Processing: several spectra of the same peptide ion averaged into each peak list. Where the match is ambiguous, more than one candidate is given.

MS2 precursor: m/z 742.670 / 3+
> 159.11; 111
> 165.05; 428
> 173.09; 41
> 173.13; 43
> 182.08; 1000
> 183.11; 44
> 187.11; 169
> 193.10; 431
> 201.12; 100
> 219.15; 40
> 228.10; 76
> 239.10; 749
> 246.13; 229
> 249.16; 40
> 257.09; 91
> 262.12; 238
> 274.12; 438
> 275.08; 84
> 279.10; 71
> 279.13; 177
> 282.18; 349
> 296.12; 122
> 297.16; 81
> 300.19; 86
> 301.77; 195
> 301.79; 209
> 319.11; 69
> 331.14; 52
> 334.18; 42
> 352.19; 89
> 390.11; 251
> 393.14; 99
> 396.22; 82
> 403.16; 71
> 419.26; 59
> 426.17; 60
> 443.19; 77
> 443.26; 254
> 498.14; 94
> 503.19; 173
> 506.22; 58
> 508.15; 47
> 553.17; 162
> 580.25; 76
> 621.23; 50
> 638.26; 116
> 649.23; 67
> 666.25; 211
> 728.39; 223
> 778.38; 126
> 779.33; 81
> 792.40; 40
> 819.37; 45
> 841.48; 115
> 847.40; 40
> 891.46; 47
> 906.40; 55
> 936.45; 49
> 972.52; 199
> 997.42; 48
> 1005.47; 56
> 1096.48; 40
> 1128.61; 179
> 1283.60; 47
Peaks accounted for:
| m/z | ion |
|---|---|
| 182.08 | y1 |
| 239.10 | y2 |
| 274.12 | b2 |
| 390.11 | internal C[Carbamidomethyl]ND |
| 246.13 | a2 |
| 666.25 | b5 |
| 503.19 | b4 |
| 553.17 | internal C[Carbamidomethyl]NDY |
| 638.26 | a5 |
| 393.14 | internal NDY |
| 352.19 | y3 |
| 779.33 | b6 |
| 319.11 | internal SAC[Carbamidomethyl] |
| 649.23 | b5-NH3 |
| 506.22 | internal NDYI |
| 331.14 | internal C[Carbamidomethyl]LG |
| 334.18 | y3-H2O |
Peptide call: IC[Carbamidomethyl]NDYIVNEQHAVSAC[Carbamidomethyl]LGY
How sure: probable, 90%
Molecular formula: C95H144N26O32S2; Backbone bonds with an ion: 7 of 18; Protein's organism: Escherichia coli

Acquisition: Source species: Escherichia coli. Fragmentation by HCD.